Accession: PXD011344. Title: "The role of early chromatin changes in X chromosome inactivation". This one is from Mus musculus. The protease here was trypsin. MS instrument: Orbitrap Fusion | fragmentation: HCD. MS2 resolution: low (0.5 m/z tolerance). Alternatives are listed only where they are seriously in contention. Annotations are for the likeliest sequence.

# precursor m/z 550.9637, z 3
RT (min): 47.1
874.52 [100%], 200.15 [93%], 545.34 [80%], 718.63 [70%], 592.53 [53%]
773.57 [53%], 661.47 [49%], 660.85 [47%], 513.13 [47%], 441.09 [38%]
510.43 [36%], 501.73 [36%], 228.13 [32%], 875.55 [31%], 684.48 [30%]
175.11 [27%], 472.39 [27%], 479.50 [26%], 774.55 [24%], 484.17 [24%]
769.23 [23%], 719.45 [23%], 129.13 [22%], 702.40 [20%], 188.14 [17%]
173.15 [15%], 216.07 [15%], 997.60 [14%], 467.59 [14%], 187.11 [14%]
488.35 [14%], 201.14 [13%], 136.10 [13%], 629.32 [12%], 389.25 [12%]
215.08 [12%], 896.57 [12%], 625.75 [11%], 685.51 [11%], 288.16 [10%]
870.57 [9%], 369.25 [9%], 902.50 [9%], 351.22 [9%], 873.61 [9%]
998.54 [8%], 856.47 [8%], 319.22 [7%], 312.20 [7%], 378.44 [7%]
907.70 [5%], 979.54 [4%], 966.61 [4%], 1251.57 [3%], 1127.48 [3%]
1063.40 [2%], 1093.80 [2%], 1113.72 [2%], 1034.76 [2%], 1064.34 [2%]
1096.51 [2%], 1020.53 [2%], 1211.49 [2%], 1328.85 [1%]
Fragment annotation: 175.11: y1 +R | 288.16: y2 +L | 472.39: y4 +AL | 684.48: y6 +IV | 896.57: y8 +PD | 592.53: y10++ +MR | 660.85: y11++ +H | 441.09: y11+++ | 718.63: y12++ +D | 479.50: y12+++ | 769.23: y13++ +T | 513.13: y13+++ | 216.07: b2 +NT | 378.44: b6++ | 484.17: b8++ +PD | 625.75: b11++ +IVA | 1063.40: b9-NH3 | 188.14: a2 | 545.34: parent-H2O+++ | 685.51: y6 M+1 | 1064.34: b9-NH3 M+1
Best hit: NTDHMRPDIVALLR
Certainty: 99%
Monoisotopic mass: 1649.8672 Da; Mass error: +1.3 ppm; Matched intensity: 43%; Backbone bonds with an ion: 10 of 13; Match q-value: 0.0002; Protein match: Unconventional myosin-IXa (Myo9a, Q8C170); Taxon: Mus musculus; Measured neutral mass: 1649.869 Da